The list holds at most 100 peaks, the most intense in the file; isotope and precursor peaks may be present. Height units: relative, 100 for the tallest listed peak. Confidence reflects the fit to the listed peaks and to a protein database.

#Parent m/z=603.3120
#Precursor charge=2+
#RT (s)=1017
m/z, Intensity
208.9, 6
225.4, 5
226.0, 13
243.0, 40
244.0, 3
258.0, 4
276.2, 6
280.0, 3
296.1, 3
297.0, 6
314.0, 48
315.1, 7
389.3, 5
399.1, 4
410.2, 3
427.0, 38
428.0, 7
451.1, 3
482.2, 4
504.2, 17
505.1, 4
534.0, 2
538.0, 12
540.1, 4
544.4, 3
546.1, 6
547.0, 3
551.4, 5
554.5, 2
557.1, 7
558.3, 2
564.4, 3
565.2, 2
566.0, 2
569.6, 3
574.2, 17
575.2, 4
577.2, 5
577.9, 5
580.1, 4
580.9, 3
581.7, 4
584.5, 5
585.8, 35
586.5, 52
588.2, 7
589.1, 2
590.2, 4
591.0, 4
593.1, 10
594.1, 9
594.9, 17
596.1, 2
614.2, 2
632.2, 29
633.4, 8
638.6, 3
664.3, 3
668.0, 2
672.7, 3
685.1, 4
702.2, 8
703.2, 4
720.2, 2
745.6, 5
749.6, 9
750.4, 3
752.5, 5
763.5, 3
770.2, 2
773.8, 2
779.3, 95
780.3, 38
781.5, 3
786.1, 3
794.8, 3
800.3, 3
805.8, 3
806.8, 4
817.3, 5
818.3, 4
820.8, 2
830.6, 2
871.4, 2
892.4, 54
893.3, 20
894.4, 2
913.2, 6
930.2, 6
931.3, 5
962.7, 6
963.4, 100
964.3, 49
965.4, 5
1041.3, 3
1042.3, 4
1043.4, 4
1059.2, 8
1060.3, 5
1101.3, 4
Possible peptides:
  NQALFQDIEK | 0.99
Backbone bonds with an ion: 6 of 9
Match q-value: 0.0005
Precursor neutral mass: 1204.609 Da
Peak identities:
b2-NH3: 226.0
b2: 243.0
y2-H2O: 258.0
b3-NH3: 297.0
b3: 314.0
a4: 399.1
b4-NH3: 410.2
b4: 427.0
b4 13C: 428.0
y4: 504.2
y4 13C: 505.1
b5: 574.2
b5 13C: 575.2
y5-H2O: 614.2
y5: 632.2
y5 13C: 633.4
b6: 702.2
b6 13C: 703.2
y6: 779.3
y6 13C: 780.3
b7-NH3: 800.3
b7: 817.3
y7: 892.4
y7 13C: 893.3
y8: 963.4
y8 13C: 964.3
b9-H2O: 1041.3

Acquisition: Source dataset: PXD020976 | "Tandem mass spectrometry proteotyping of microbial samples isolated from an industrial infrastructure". The peptides result from digestion with trypsin. Run on LTQ Orbitrap. MS2 resolution: low (0.5 m/z tolerance).